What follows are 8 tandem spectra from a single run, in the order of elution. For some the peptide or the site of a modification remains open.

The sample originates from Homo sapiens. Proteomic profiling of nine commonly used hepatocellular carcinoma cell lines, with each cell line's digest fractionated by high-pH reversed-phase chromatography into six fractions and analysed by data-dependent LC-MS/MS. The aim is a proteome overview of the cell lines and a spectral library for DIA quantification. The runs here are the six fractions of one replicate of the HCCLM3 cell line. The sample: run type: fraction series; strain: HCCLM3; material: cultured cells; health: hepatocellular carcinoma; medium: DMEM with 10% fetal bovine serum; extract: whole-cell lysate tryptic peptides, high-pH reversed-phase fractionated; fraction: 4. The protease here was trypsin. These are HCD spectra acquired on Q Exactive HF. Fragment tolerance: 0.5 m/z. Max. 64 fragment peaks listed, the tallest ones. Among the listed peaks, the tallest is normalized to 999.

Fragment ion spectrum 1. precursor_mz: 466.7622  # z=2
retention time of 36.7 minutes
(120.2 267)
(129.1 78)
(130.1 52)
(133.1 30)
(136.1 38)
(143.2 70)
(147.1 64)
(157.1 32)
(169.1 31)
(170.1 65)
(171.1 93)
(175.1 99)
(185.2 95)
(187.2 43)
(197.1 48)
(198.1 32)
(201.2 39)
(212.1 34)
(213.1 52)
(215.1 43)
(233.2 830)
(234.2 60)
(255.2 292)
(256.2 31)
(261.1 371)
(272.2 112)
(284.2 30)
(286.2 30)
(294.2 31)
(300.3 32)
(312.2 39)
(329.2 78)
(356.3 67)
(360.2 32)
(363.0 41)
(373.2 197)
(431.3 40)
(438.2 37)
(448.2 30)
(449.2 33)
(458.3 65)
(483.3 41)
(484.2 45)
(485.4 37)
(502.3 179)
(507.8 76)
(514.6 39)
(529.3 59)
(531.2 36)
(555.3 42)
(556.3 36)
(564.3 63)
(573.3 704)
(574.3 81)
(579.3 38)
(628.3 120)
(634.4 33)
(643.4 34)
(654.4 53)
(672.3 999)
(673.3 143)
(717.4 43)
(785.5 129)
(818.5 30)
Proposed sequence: FLLQAVNQ, 98%
Monoisotopic mass: 931.5127 Da
Precursor error: -3.1 ppm
From protein: Regulator of nonsense transcripts 3B (UPF3B, Q9BZI7)
Location: 273-280
Taxon: Homo sapiens
Explained peaks:
147.1  y1 +Q
360.2  y3 +VN
431.3  y4 +A
672.3  y6 +LQ
785.5  y7 +L
502.3  b4
573.3  b5 +A
129.1  y1-H2O
356.3  b3-H2O
484.2  b4-H2O
555.3  b5-H2O
654.4  b6-H2O
233.2  a2
261.1  y2 or b2
574.3  b5 iso1
673.3  y6 iso1

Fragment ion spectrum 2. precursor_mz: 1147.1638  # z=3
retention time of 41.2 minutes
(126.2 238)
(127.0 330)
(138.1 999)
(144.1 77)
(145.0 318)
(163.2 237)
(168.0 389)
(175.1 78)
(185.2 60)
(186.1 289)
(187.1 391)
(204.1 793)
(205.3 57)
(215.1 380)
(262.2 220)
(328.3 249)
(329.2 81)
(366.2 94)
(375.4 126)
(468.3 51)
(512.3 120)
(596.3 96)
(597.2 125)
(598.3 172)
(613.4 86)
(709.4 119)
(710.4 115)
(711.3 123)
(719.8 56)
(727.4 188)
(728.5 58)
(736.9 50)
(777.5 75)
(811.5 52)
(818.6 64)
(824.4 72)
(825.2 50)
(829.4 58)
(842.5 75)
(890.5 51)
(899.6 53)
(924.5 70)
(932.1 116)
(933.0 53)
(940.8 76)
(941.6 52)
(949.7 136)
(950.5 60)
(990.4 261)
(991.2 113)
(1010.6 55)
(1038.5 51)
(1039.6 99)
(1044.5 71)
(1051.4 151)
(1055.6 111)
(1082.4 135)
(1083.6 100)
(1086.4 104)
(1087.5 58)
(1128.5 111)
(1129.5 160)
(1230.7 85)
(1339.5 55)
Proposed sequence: M(ox)SYDYHQNWGRDGGPRSSGGGYGGGPAGGHGGNR selected as M+2, 50%
Explained peaks:
175.1  y1 +R
145.0  y2 2+ +N
597.2  y6
829.4  y19 2+
1055.6  b8
842.5  b14 2+
1038.5  b8-NH3

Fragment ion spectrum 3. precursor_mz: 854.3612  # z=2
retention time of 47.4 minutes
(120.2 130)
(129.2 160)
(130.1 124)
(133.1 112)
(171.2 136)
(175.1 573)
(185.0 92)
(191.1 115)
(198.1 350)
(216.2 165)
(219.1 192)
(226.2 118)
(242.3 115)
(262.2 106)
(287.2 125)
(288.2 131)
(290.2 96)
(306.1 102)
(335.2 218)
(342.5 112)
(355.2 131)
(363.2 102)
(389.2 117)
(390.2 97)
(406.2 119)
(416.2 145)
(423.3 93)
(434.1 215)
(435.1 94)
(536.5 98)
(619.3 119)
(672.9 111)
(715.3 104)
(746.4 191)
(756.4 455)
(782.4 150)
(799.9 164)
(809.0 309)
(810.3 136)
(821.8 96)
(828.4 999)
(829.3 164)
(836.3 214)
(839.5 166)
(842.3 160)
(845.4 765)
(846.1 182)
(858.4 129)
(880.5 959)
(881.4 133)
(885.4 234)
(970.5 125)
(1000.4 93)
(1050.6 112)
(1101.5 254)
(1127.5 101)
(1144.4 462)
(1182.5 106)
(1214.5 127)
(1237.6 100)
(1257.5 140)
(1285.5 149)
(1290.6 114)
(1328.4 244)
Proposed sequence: GSAFAIGSDGLC(cam)C(cam)QSR and a sodium ion in place of a proton (+21.982 Da), position not fixed by the fragments, 90%
From protein: ATP-dependent RNA helicase DDX1 (DDX1, Q92499)
Location: 99-114
Taxon: Homo sapiens
Explained peaks:
175.1  y1 +R
262.2  y2 +S
880.5  y7
782.4  y14 2+
216.2  b3 +GSA
363.2  b4 +F
434.1  b5 +A
828.4  b9
885.4  b10 +G
1000.4  y8-NH3
1144.4  y10-NH3
1257.5  y11-NH3
1328.4  y12-NH3
198.1  b3-H2O
416.2  b5-H2O
810.3  b9-H2O
335.2  a4
406.2  a5
845.4  precursor-H2O 2+
120.2  imm. F
829.3  b9 iso1
881.4  y7 iso1

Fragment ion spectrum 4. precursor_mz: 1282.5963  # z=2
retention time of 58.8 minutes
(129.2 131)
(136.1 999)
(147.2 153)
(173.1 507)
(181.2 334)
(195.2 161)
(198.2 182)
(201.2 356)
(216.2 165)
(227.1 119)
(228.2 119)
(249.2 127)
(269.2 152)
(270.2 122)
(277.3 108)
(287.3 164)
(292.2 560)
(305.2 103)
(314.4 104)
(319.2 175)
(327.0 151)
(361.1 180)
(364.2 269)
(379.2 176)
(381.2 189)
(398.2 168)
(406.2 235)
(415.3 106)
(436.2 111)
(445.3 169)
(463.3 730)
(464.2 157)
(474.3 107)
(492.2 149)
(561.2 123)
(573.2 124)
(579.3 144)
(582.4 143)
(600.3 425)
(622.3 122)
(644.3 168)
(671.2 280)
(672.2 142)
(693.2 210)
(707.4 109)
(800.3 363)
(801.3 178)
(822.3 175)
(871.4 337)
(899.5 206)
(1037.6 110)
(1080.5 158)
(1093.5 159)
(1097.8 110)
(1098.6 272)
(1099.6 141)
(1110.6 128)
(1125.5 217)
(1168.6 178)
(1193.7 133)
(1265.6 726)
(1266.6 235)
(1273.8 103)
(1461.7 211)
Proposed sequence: SLYQSAGVAPESFEYIEAHGTGTK, carrying a sodium ion in place of a proton (+21.982 Da) at an undetermined site, 90%
From protein: Fatty acid synthase (FASN, P49327)
Location: 275-298
Taxon: Homo sapiens
Explained peaks:
147.2  y1 +K
305.2  y3 +GT
406.2  y4 +T
463.3  y5 +G
600.3  y6 +H
671.2  y7 +A
822.3  y8 +E(na)
1098.6  y10 +YI
1461.7  y13 +SFE
201.2  b2 +SL
364.2  b3 +Y
492.2  b4 +Q
579.3  b5 +S
707.4  b7 +AG
129.2  y1-H2O
445.3  y5-H2O
582.4  y6-H2O
474.3  b4-H2O
173.1  a2
622.3  a6
1080.5  y10-H2O or b20 2+
1273.8  precursor-H2O 2+
136.1  imm. Y
464.2  y5 iso1
672.2  y7 iso1
1099.6  y10 iso1

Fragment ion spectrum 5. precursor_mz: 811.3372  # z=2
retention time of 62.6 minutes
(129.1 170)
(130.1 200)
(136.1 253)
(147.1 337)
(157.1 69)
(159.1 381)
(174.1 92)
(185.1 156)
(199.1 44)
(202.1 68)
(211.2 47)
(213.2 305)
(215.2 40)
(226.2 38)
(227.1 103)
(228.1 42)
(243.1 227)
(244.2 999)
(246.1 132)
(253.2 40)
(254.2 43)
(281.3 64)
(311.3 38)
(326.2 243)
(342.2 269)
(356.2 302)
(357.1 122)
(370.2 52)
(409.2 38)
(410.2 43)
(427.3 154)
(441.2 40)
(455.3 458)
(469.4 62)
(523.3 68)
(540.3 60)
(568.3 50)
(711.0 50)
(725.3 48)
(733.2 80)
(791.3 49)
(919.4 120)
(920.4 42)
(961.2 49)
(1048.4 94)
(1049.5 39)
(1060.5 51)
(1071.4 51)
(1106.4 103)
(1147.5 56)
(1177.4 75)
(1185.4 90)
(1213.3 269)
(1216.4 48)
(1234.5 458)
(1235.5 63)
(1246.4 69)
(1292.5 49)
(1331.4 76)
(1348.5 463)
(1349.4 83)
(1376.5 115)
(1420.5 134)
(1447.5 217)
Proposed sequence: NSWGEEWGMGGYVK and a sodium ion in place of a proton (+21.982 Da), position not fixed by the fragments, 90%
From protein: Procathepsin L (CTSL, P07711)
Location: 300-313
Taxon: Homo sapiens
Explained peaks:
147.1  y1 +K
246.1  y2 +V
409.2  y3 +Y
523.3  y5 +GG
356.2  y7 2+ +GM
1048.4  y9 +E(na)W
1177.4  y10 +E
1234.5  y11 +G
1420.5  y12 +W
711.0  y12 2+
202.1  b2 +NS
725.3  b6
1213.3  b11
1376.5  b12 +Y
129.1  y1-H2O
130.1  y1-NH3
1216.4  y11-H2O
185.1  b2-NH3
370.2  b3-H2O
174.1  a2
1071.4  a9
1185.4  a11
1348.5  a12
1447.5  a13
136.1  imm. Y
159.1  imm. W
1049.5  y9 iso1
1235.5  y11 iso1

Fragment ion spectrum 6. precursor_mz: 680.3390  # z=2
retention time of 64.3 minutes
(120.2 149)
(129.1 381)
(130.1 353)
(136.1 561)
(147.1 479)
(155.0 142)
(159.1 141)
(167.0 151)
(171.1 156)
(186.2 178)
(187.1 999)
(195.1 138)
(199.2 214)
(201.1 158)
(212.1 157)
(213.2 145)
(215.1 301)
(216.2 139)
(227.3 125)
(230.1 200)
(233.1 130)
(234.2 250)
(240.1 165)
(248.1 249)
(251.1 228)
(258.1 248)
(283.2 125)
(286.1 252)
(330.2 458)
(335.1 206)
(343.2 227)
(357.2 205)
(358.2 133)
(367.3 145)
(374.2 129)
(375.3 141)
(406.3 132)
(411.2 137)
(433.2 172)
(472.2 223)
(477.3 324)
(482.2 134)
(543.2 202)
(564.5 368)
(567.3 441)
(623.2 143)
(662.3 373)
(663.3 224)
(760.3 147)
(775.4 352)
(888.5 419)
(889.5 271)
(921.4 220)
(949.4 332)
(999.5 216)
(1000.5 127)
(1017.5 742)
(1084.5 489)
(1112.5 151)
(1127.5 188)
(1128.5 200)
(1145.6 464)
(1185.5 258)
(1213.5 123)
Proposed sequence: unidentified

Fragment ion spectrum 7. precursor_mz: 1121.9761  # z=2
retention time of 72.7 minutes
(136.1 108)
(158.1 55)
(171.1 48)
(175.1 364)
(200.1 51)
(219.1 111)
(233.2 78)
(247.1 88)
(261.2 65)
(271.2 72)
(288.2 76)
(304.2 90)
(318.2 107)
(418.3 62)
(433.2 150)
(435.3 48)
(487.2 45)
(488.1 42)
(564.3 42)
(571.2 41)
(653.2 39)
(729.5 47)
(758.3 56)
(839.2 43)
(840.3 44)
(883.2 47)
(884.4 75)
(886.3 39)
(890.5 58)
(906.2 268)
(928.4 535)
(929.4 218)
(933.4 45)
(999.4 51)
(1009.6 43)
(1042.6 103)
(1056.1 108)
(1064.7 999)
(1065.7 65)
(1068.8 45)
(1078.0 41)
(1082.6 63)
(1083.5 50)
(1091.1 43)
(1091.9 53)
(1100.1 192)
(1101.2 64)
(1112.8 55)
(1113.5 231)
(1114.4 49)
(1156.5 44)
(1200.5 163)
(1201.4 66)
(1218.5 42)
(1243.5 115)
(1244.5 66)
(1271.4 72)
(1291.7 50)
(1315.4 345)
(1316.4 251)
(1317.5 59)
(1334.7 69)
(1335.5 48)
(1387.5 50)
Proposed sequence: DMGEMVTQGQTDAQYMFLR and a sodium ion in place of a proton (+21.982 Da), position not fixed by the fragments, 90%
From protein: Spectrin beta chain, non-erythrocytic 1 (SPTBN1, Q01082)
Location: 1123-1141
Taxon: Homo sapiens
Explained peaks:
175.1  y1 +R
288.2  y2 +L
435.3  y3 +F
729.5  y5 +YM
928.4  y7 +AQ
906.2  y15 2+
1064.7  y18 2+ +MGE
247.1  b2 +DM
304.2  b3 +G
433.2  b4 +E
1315.4  b12
158.1  y1-NH3
271.2  y2-NH3
418.3  y3-NH3
219.1  a2
136.1  imm. Y
929.4  y7 iso1
1316.4  b12 iso1

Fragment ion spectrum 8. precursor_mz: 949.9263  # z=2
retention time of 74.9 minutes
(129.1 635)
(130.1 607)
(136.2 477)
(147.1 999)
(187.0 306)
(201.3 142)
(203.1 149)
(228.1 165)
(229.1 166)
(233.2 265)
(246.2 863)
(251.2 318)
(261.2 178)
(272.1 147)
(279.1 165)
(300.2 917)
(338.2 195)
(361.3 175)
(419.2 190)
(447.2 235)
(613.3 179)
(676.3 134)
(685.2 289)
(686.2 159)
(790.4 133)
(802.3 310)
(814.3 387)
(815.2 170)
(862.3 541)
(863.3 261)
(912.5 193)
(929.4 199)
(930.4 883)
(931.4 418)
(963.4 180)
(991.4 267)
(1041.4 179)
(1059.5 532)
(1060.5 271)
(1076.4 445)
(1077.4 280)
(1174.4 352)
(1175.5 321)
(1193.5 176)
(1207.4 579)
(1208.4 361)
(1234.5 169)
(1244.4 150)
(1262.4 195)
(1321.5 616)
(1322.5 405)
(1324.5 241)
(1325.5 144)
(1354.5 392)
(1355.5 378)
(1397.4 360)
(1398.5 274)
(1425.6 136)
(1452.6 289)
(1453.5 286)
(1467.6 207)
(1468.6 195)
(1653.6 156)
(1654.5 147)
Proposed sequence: ADIFMFDEPSSYLDVK + a sodium ion in place of a proton (+21.982 Da) (site open), 90%
From protein: ATP-binding cassette sub-family E member 1 (ABCE1, P61221)
Location: 235-250
Taxon: Homo sapiens
Explained peaks:
147.1  y1 +K
246.2  y2 +V
361.3  y3 +D
1059.5  y9
1174.4  y10 +D
1321.5  y11 +F
1452.6  y12 +M
187.0  b2 +AD
300.2  b3 +I
447.2  b4 +F
991.4  b8
1262.4  b11 +PSS
1425.6  b12 +Y
1653.6  b14 +LD
129.1  y1-H2O
228.1  y2-H2O
229.1  y2-NH3
1041.4  y9-H2O
1244.4  b11-H2O
272.1  a3
419.2  a4
963.4  a8
1234.5  a11
136.2  imm. Y
1060.5  y9 iso1
1322.5  y11 iso1
1453.5  y12 iso1
1654.5  b14 iso1